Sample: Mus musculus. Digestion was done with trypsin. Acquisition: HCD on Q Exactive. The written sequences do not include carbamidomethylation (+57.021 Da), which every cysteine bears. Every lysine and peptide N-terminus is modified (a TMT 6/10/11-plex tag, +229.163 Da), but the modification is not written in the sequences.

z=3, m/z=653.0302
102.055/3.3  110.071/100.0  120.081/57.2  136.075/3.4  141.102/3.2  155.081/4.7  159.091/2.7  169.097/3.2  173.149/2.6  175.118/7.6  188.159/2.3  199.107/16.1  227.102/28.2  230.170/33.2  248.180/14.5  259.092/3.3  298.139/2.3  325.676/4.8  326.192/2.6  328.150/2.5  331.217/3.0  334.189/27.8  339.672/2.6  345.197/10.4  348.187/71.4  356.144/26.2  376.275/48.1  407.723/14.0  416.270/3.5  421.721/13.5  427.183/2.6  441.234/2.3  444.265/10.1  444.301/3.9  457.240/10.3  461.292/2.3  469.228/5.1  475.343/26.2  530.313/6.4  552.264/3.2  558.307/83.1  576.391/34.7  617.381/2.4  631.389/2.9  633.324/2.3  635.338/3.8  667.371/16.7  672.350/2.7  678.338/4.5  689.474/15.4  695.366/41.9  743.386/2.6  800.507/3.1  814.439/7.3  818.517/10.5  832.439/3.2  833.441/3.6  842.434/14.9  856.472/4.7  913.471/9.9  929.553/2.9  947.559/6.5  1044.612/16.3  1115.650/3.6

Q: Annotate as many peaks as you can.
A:
m/z 102.055: imm(E)
m/z 110.071: imm(H)
m/z 120.081: imm(F)
m/z 141.102: internal AP-CO
m/z 169.097: internal AP
m/z 199.107: internal PE-CO
m/z 227.102: internal PE
m/z 230.170: tag ion
m/z 259.092: internal EE
m/z 298.139: internal APE
m/z 339.672: b4-NH3^2+
m/z 345.197: b1
m/z 348.187: b4^2+
m/z 356.144: internal PEE
m/z 376.275: y1
m/z 416.270: a2
m/z 421.721: b5^2+
m/z 427.183: internal APEE
m/z 444.265: b2
m/z 457.240: b6^2+
m/z 469.228: internal PEEL
m/z 475.343: y2
m/z 530.313: a3
m/z 558.307: b3
m/z 576.391: y3
m/z 667.371: a4
m/z 678.338: b4-NH3
m/z 689.474: y4
m/z 695.366: b4
m/z 800.507: y5-H2O
m/z 814.439: a5
m/z 818.517: y5
m/z 842.434: b5
m/z 913.471: b6
m/z 929.553: y6-H2O
m/z 947.559: y6
m/z 1044.612: y7
m/z 1115.650: y8

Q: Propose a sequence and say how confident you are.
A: {"DVNHFAPEELTVK": "very strong"}